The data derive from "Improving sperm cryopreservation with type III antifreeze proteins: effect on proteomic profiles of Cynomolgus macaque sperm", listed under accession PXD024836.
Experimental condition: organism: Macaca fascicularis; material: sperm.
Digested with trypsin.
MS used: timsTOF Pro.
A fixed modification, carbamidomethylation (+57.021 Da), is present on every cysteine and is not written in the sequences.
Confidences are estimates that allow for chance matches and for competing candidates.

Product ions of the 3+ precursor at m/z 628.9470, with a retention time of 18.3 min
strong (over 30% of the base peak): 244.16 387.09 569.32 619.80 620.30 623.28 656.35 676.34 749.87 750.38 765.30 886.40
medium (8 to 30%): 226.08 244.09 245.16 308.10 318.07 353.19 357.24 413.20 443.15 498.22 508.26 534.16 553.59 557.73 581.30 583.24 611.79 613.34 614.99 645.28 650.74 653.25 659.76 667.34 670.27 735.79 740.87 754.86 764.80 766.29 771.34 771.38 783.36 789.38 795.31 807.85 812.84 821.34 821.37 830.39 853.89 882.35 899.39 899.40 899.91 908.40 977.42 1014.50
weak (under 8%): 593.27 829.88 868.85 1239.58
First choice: N(-17.03)ECFLSHKDDSPDLPK
Probability: 75%
Next best: none
Neutral mass: 1883.819 Da
Fragment matches: 244.16 y2, 308.10 internal CF, 353.19 internal SHK, 357.24 y3, 387.09 b3, 413.20 internal SPDL, 534.16 b4, 553.59 y14+++, 557.73 b9++, 569.32 y5, 619.80 y11++, 620.30 y11++ isotope, 623.28 parent-NH3+++, 656.35 y6, 667.34 y12-H2O++, 676.34 y12++, 740.87 y13-H2O++, 749.87 y13++, 764.80 b13++, 771.38 y7, 821.34 b14++, 821.37 y14-NH3++, 829.88 y14++, 886.40 y8, 1014.50 y9